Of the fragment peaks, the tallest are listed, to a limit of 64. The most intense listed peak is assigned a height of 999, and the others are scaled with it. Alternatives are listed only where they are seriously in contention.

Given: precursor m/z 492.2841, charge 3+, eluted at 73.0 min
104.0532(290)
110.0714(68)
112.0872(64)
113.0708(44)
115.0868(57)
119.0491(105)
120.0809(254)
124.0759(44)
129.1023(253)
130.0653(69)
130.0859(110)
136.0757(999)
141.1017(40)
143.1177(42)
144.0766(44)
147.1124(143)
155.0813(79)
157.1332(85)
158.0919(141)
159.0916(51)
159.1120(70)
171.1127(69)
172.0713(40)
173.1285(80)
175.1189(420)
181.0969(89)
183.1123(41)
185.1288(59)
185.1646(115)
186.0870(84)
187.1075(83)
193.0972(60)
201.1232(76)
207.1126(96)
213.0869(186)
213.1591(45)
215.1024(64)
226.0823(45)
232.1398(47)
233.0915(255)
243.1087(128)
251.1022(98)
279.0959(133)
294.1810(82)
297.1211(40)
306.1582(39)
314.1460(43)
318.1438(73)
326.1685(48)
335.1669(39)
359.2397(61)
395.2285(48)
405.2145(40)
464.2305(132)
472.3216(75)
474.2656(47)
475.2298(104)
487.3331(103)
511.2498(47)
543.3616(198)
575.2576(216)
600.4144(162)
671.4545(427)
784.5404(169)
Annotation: 147.1124: y1+ +K | 487.3331: y4+ +ALR | 600.4144: y5+ +L | 671.4545: y6+ +A | 784.5404: y7+ +I | 279.0959: b2+ +YD | 129.1023: y1-H2O+ | 130.0859: y1-NH3+ | 251.1022: a2+ | 314.1460: int(ANQ) | 112.0872: immonium R-NH3 | 136.0757: immonium Y
Sequence: YDVANQIALALRK [near certain]
Chemical formula: C66H111N19O19 | Share of listed intensity explained: 36% | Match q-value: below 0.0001 | Order not shown by the fragments: Y1-D2, V3-Q6, A10-R12

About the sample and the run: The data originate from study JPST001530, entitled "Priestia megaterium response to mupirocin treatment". The material is from Priestia megaterium NBRC 15308 = ATCC 14581. Experimental condition: strain: NBRC 15308 (ATCC 14581). Enzyme used for proteolysis: trypsin. The mass spectrometer used for acquisition was Q Exactive.